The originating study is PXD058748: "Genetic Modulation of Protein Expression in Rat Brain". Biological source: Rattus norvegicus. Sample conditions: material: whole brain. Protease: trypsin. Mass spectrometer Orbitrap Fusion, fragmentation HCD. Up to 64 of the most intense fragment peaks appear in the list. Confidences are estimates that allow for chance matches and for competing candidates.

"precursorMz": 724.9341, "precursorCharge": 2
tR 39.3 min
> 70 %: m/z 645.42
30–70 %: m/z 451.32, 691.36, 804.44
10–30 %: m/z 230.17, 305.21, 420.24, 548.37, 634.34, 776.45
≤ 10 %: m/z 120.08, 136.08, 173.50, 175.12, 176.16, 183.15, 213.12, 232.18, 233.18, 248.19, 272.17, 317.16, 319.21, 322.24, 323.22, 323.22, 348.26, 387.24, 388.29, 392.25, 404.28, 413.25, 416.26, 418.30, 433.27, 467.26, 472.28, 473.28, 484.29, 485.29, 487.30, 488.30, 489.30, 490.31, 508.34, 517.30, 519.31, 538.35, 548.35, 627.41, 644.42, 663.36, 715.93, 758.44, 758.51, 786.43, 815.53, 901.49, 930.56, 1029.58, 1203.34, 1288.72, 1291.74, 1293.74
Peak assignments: 645.42 y3; 451.32 y1; 804.44 b5; 691.36 b4; 420.24 b1; 776.45 a5; 548.37 y2; 634.34 b3; 305.21 cleaved tag; 815.53 y5; 519.31 b2; 627.41 y3-H2O; 901.49 b6; 786.43 b5-H2O; 758.51 y4; 930.56 y6; 715.93 p-H2O++; 392.25 a1; 663.36 a4
Call: (+304.21)-DVDGLPPK(+304.21)
Posterior probability: 0.99
Mods: a TMTpro tag on the N-terminus and a TMTpro tag on K8 | Error: +0.3 ppm | Explained intensity: 73% | Backbone bonds with an ion: 7 of 7 | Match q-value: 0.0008 | Residues the ladder does not order: none